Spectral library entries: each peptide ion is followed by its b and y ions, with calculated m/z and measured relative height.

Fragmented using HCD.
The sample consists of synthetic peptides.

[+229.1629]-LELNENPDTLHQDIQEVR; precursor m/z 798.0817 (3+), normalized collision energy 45
175.119 <410> [y1], 274.187 <430> [y2], 343.254 <410> [b1], 403.230 <40> [y3], 472.297 <999> [b2], 512.762 <20> [y8++], 531.289 <70> [y4], 585.381 <400> [b3],
644.373 <380> [y5], 699.424 <490> [b4], 759.400 <130> [y6], 828.466 <280> [b5], 887.458 <150> [y7], 942.509 <170> [b6], 1024.517 <90> [y8], 1137.601 <30> [y9],
1154.589 <40> [b8], 1238.649 <30> [y10]

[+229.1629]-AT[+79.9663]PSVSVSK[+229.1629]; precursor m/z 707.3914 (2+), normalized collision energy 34
301.207 <150> [b1], 376.276 <100> [y1], 463.308 <160> [y2], 482.221 <330> [b2], 562.376 <60> [y3], 649.408 <330> [y4], 748.477 <60> [y5], 835.509 <30> [y6],
932.561 <999> [y7]

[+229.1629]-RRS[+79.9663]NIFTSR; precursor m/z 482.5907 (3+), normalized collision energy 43
175.119 <999> [y1], 193.639 <50> [b1++], 262.151 <210> [y2], 271.690 <300> [b2++], 363.199 <450> [y3], 386.271 <200> [b1], 468.753 <50> [b5++], 510.267 <649> [y4],
542.372 <40> [b2], 623.351 <170> [y5], 737.394 <210> [y6]

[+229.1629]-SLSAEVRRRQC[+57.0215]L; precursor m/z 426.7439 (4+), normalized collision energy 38
132.102 <20> [y1], 292.133 <50> [y2], 317.202 <999> [b1], 329.859 <260> [y7+++], 366.700 <20> [y5++], 425.563 <40> [y10+++], 428.928 <50> [b9+++], 430.286 <529> [b2],
463.258 <40> [y11+++], 471.614 <30> [b10+++], 517.318 <310> [b3], 558.806 <30> [y8++], 576.292 <30> [y4], 588.355 <160> [b4], 594.325 <70> [y9++], 637.841 <190> [y10++],
694.383 <50> [y11++], 717.398 <210> [b5]

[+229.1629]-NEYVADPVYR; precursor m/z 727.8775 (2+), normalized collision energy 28
175.119 <60> [y1], 338.182 <10> [y2], 344.213 <30> [b1], 473.256 <60> [b2], 534.303 <999> [y4], 636.319 <40> [b3], 720.367 <20> [y6], 735.387 <50> [b4],
806.425 <20> [b5], 819.436 <20> [y7], 921.452 <789> [b6], 982.499 <40> [y8], 1117.573 <20> [b8], 1280.636 <20> [b9]

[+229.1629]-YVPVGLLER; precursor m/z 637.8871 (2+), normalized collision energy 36
175.119 <649> [y1], 304.162 <40> [y2], 392.240 <70> [y7++], 393.234 <889> [b1], 417.246 <40> [y3], 492.302 <799> [b2], 530.330 <20> [y4], 587.351 <80> [y5],
589.355 <30> [b3], 686.420 <40> [y6], 688.423 <120> [b4], 745.445 <450> [b5], 783.472 <999> [y7], 858.529 <360> [b6], 882.541 <380> [y8], 971.613 <100> [b7],
1100.655 <130> [b8]

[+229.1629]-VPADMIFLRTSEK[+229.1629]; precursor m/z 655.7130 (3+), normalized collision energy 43
253.163 <50> [y2++], 329.239 <999> [b1], 376.276 <340> [y1], 425.253 <30> [y5++], 426.291 <20> [b2], 481.795 <40> [y6++], 497.328 <40> [b3], 505.318 <70> [y2],
555.329 <40> [y7++], 592.350 <150> [y3], 611.871 <30> [y8++], 612.355 <440> [b4], 636.870 <10> [b9++], 677.392 <310> [y9++], 693.398 <220> [y4], 734.905 <30> [y10++],
743.396 <260> [b5], 770.424 <40> [y11++], 818.950 <440> [y12++], 849.499 <20> [y5], 856.480 <90> [b6], 1003.548 <30> [b7], 1109.652 <20> [y7], 1353.776 <10> [y9]

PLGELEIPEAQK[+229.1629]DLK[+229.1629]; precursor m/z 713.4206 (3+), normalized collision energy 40
211.144 <300> [b2], 268.166 <260> [b3], 376.276 <370> [y1], 397.208 <280> [b4], 481.326 <40> [y4++], 489.360 <380> [y2], 510.292 <70> [b5], 545.355 <60> [y5++],
580.874 <200> [y6++], 604.387 <120> [y3], 639.335 <90> [b6], 645.395 <50> [y7++], 693.922 <999> [y8++], 750.464 <140> [y9++], 752.419 <30> [b7], 814.985 <40> [y10++],
871.527 <20> [y11++], 961.645 <40> [y4], 964.559 <30> [y13++], 1089.703 <30> [y5], 1160.740 <60> [y6], 1289.783 <20> [y7], 1386.836 <210> [y8]

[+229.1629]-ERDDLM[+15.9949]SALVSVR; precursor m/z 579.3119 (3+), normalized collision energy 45
175.119 <649> [y1], 258.161 <120> [b2++], 274.187 <80> [y2], 287.190 <20> [y5++], 315.674 <340> [b3++], 361.219 <190> [y3], 373.188 <999> [b4++], 429.730 <70> [b5++],
460.288 <230> [y4], 496.284 <10> [y9++], 503.247 <30> [b6++], 546.763 <80> [b7++], 573.372 <160> [y5], 582.282 <70> [b8++], 630.341 <40> [b3], 638.824 <20> [b9++],
644.409 <220> [y6], 731.441 <240> [y7], 745.368 <100> [b4], 858.452 <40> [b5]

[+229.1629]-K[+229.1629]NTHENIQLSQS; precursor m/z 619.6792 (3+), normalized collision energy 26
106.050 <42> [y1], 234.108 <375> [y2], 321.140 <250> [y3], 434.225 <69> [y4], 470.292 <83> [b4++], 534.814 <125> [b5++], 562.283 <28> [y5], 591.835 <291> [b6++],
648.377 <555> [b7++], 712.407 <999> [b8++], 768.949 <513> [b9++], 812.465 <250> [b10++]

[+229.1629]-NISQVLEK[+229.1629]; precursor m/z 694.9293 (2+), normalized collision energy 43
344.213 <999> [b1], 376.276 <509> [y1], 457.297 <280> [b2], 505.318 <280> [y2], 544.329 <320> [b3], 618.402 <370> [y3], 672.388 <440> [b4], 717.471 <140> [y4],
771.456 <210> [b5], 845.529 <60> [y5], 884.540 <90> [b6], 932.561 <120> [y6], 1013.583 <80> [b7], 1045.646 <50> [y7]

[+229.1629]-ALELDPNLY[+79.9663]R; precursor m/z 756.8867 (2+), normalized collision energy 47
175.119 <729> [y1], 301.207 <949> [b1], 414.291 <440> [b2], 418.149 <140> [y2], 531.233 <90> [y3], 543.334 <769> [b3], 656.418 <160> [b4], 742.328 <999> [y5],
771.445 <559> [b5], 982.541 <40> [b7]

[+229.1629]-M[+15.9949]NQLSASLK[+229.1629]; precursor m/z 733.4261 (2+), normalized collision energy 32
376.276 <799> [y1], 377.206 <300> [b1], 489.360 <250> [y2], 491.249 <100> [b2], 576.392 <440> [y3], 619.307 <250> [b3], 647.429 <460> [y4], 732.391 <260> [b4],
734.461 <999> [y5], 819.423 <120> [b5], 847.545 <529> [y6], 890.460 <110> [b6], 975.604 <240> [y7], 977.492 <130> [b7], 1089.646 <579> [y8]

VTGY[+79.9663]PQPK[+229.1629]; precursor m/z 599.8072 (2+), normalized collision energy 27
201.123 <50> [b2], 258.145 <30> [b3], 349.724 <410> [y4++], 376.276 <50> [y1], 471.238 <40> [y5++], 473.328 <450> [y2], 499.749 <180> [y6++], 501.174 <689> [b4],
550.273 <190> [y7++], 601.387 <30> [y3], 698.440 <999> [y4], 726.286 <130> [b6], 998.491 <50> [y6]